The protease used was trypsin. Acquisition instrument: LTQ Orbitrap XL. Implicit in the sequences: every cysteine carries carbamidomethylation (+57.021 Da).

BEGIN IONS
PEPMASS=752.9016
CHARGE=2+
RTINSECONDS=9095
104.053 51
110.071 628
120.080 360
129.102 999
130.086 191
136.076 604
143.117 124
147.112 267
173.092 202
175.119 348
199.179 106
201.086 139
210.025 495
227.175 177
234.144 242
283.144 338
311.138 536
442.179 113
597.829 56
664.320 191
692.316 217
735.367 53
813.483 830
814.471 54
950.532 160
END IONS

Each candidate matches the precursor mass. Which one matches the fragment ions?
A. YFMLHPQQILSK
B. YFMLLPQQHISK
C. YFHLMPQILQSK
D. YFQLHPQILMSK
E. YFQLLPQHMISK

The answer is A. The b and y ion matches total 8 for A, 6 for B, 6 for C, 4 for D and 4 for E.

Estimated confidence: high, 99%
Marked peaks: y1 147.112, y2 234.144, y7 813.483, y8 950.532, y10(2+) 597.829, b2 311.138, b3 442.179, b5 692.316, y1-18 129.102, y1-17 130.086, a2 283.144, a5 664.320, int IL-28 199.179, int IL 227.175, Imm-M 104.053, Imm-H 110.071, Imm-F 120.080, Imm-Y 136.076